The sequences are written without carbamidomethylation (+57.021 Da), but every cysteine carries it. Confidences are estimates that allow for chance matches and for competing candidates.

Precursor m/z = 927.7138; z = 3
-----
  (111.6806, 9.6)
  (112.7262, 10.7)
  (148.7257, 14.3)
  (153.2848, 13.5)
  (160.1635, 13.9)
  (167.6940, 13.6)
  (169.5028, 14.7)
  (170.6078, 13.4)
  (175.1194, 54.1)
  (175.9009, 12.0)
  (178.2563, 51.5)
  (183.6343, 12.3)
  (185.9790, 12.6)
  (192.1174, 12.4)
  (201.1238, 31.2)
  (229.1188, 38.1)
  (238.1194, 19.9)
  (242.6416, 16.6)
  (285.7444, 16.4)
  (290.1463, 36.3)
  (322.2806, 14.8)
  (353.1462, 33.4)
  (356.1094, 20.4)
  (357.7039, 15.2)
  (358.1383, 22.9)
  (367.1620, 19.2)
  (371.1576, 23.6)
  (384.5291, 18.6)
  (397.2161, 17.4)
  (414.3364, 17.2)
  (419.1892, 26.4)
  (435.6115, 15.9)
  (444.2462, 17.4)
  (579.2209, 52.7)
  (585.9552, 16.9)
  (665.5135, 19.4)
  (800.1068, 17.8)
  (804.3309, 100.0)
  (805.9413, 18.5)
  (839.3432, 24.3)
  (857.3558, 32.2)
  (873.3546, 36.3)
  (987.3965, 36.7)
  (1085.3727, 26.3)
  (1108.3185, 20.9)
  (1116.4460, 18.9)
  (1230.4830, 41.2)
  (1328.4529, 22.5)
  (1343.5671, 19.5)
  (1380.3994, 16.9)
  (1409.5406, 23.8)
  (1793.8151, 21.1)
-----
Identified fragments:
175.1194	y1+
290.1463	y2+
419.1892	y3+
579.2209	y4+
804.3309	y6+
1085.3727	y8+
1328.4529	y10+
229.1188	b2+
857.3558	b8+
873.3546	y7-H3PO4+
987.3965	y8-H3PO4+
1230.4830	y10-H3PO4+
1343.5671	y11-H3PO4+
839.3432	b8-H2O+
201.1238	a2+
358.1383	int(DQN)
371.1576	int(DGPT)
Interpretation: VEEDGPTEGPTDILDQNS[Phospho]PQCEDR - 0.90
Chemical formula: C108H170N31O51PS | Intensity explained: 50% | Backbone bonds with an ion: 9 of 23 | From protein: Leucine-rich repeat flightless-interacting protein 1 (Lrrfip1, Q3UZ39) | Organism: Mus musculus

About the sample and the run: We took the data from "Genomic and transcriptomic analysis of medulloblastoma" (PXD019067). In terms of species, the sample is from Mus musculus. Recorded for this sample: material: cerebellar neural progenitor cells (primary culture); extract: phosphopeptides. The sample was digested using trypsin. The spectra were recorded on LTQ Orbitrap Elite.